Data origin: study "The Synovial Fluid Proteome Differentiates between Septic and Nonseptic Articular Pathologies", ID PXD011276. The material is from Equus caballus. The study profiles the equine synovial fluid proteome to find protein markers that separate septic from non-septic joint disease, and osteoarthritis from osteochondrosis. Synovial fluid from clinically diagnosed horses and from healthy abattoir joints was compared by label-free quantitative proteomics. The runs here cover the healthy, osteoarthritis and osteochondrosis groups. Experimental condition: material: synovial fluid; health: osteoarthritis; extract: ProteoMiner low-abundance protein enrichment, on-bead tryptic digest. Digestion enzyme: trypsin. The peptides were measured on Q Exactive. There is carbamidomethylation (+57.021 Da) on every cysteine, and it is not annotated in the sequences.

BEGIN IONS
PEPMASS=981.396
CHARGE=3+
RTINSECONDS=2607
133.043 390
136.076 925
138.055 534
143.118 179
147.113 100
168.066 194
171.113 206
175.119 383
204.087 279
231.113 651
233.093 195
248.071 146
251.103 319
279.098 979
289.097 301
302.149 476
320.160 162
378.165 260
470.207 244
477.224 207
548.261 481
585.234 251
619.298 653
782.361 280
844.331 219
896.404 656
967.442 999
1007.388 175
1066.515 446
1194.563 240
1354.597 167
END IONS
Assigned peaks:
- imm. C(cam), 133.043
- imm. Y, 136.076
- int(AV-CO), 143.118
- int(AV), 171.113
- y1, 175.119
- int(CS), 248.071
- a2, 251.103
- b2, 279.098
- int(CGA), 289.097
- b3, 378.165
- y4, 477.224
- y5, 548.261
- y6, 619.298
- y7, 782.361
- y8, 896.404
- y9, 967.442
- y10, 1066.515
- y12, 1194.563
- y13, 1354.597
Best hit: YDVCSCSDGRDCLCGAVANYAAACAR
Reliability: 90%
Molecular formula: C115H180N38O43S5 | Intensity explained: 70% | Order taken from the database: Y1-D2, C4-L13, G15-A16, A23-A25
Apparently also in the isolation window: FTAVEDQYYCVDCYK/2 at m/z 980.91, with y1 147.113, b3 320.160, y3 470.207, y4 585.234, y6 844.331